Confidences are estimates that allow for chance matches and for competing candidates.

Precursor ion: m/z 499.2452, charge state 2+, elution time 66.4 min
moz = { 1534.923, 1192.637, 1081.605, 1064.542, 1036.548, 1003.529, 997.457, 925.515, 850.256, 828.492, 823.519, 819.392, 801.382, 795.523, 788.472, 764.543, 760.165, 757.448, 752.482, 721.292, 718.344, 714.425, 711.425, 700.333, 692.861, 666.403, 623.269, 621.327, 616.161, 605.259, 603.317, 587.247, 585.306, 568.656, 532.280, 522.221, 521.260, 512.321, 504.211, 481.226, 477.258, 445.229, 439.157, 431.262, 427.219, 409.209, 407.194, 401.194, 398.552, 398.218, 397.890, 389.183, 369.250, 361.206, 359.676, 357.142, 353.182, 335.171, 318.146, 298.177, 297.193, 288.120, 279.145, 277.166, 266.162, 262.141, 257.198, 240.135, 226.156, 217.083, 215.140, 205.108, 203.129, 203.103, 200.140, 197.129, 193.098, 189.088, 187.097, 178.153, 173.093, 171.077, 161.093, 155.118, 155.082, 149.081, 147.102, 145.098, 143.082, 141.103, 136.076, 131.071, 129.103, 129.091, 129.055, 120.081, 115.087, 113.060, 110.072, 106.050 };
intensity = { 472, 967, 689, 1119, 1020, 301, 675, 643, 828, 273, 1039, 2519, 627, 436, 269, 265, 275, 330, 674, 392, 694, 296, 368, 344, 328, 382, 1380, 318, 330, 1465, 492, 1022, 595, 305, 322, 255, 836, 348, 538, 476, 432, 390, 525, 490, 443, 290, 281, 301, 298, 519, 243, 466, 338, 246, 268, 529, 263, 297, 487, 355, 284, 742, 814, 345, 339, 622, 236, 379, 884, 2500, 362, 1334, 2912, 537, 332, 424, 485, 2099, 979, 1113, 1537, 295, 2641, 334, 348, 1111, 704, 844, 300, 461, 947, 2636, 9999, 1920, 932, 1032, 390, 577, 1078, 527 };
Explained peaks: [(120.081, "Imm-F"), (143.082, "y2-H2O"), (161.093, "y2"), (189.088, "a2"), (217.083, "b2"), (262.141, "y3"), (288.120, "b3"), (357.142, "b4-H2O"), (407.194, "internal ASFT"), (504.211, "b5-H2O"), (522.221, "b5"), (605.259, "b6-H2O"), (623.269, "b6"), (718.344, "b7-H2O"), (819.392, "b8-H2O")]
Best match: SEASFTLTAA
Confidence: near certain, 99%
Could also be: none
Mods: none | Formula: C43H68N10O17 | Intensity explained: 22% | From protein: A-kinase anchor protein 12 (AKAP12, Q02952) | Protein positions: 1415-1424 | Species: Homo sapiens | Observed mass: 996.476 Da | Order not shown by the fragments: S1-E2, S4-F5

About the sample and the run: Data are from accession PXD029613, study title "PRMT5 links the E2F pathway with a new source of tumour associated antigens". Origin (species): Homo sapiens. Conditions of this sample: strain: HCT116; material: colon cancer cells. The experiment did not involve protease digestion of the sample. Tandem mass spectra were obtained on Orbitrap Fusion Lumos.